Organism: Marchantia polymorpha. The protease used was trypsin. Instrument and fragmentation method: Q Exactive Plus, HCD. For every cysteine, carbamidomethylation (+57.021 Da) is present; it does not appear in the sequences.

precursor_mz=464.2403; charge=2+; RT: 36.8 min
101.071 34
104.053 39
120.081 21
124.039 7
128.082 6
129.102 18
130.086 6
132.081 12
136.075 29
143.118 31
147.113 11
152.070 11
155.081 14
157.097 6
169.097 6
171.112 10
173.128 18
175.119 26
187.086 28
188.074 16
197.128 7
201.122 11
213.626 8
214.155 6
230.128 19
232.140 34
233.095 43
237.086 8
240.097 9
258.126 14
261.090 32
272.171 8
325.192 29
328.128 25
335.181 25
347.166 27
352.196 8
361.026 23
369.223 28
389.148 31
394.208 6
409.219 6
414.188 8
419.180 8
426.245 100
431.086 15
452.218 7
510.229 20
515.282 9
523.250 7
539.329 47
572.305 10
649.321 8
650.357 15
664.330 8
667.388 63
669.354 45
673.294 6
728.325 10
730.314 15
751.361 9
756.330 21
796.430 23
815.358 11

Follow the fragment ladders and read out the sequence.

From precursor m/z 464.2403 and charge 2+, the neutral mass comes to 926.466 Da.

y series (read from the C-terminus; start 19.018, water plus a proton):
y1 175.119: +156.101 = R
y2 272.171: +97.052 = P
y3 369.223: +97.052 = P
y4 426.245: +57.022 = G
y5 539.329: +113.084 = L/I
y6 667.388: +128.059 = Q
y7 796.430: +129.042 = E
From: last y ion; to: whole peptide (MH+); difference: 131.04 = M

From a start of one proton (1.007), the b ions read from the N-terminal end:
b2 261.090: +260.083 = perhaps E + M (order unknown)
b3 389.148: +128.058 = Q

The assignment is MEQLGPPR, and calculation gives its mass as 926.464 Da. The mass differences alone cannot distinguish L from I.

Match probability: 99%
Annotated peaks: 101.07 immonium Q, 104.05 immonium M, 175.12 y_1+, 213.63 y_4++, 233.10 a_2+, 261.09 b_2+, 272.17 y_2+, 352.20 y_3-NH3+, 369.22 y_3+, 389.15 b_3+, 409.22 y_4-NH3+, 426.25 y_4+, 539.33 y_5+, 650.36 y_6-NH3+, 667.39 y_6+, 796.43 y_7+